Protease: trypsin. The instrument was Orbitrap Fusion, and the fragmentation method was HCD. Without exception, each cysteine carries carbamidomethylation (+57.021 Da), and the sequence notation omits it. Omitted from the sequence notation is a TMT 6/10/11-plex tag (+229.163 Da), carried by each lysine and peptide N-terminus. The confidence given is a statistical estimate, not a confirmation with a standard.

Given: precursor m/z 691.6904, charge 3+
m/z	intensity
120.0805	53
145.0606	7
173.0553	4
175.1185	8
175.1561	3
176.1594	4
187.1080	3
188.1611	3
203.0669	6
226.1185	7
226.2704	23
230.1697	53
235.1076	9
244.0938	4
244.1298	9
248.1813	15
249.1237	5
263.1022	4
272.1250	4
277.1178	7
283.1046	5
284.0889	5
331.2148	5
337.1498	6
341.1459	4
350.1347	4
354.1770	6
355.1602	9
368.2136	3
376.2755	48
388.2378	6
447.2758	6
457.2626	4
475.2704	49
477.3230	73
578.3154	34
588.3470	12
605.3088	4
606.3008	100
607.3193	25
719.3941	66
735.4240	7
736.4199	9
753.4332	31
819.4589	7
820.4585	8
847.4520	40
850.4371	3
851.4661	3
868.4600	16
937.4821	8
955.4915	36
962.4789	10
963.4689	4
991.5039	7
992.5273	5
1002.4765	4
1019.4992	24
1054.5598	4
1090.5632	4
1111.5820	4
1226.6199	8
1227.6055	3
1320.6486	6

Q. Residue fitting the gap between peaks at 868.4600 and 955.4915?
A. Gap 87.0315: serine (S), residue mass 87.0320.

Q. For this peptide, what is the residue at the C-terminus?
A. K (lysine).

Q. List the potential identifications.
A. TGSMLQN[Deamidated]GVSDFETK (confidence 99%)

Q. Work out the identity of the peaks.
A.
y2 477.3230
b5 719.3941
imm(F) 120.0805
whole tag 230.1697
b3 475.2704
y1 376.2755
b6 847.4520
y6 955.4915
y4 753.4332
b8 1019.4992
y5 868.4600
b7 962.4789
int DF-CO 235.1076
int GVS 244.1298
y6-H2O 937.4821
int GVS-H2O 226.1185
a8 991.5039
int FE 277.1178
a6 819.4589
int GS 145.0606
y4-H2O 735.4240
int SD 203.0669
a3 447.2758
b2 388.2378
int FE-CO 249.1237
b1 331.2148
int N[Deamidated]G 173.0553
b8-NH3 1002.4765
b3-H2O 457.2626
y7 1054.5598
y8 1111.5820
int N[Deamidated]GV 272.1250
int QN[Deamidated] 244.0938
int DF 263.1022
int SDF 350.1347
y4-H2O++ 368.2136
int VS 187.1080

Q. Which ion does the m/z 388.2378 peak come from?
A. The signal at m/z 388.2378 is annotated b2: the first 2 residues (TG), charge 1+.

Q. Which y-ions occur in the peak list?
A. y1, y2, y4, y5, y6, y7 and y8.

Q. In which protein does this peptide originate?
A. Spermatogenesis-associated serine-rich protein 2 (SPATS2, Q86XZ4), residues 175 to 189.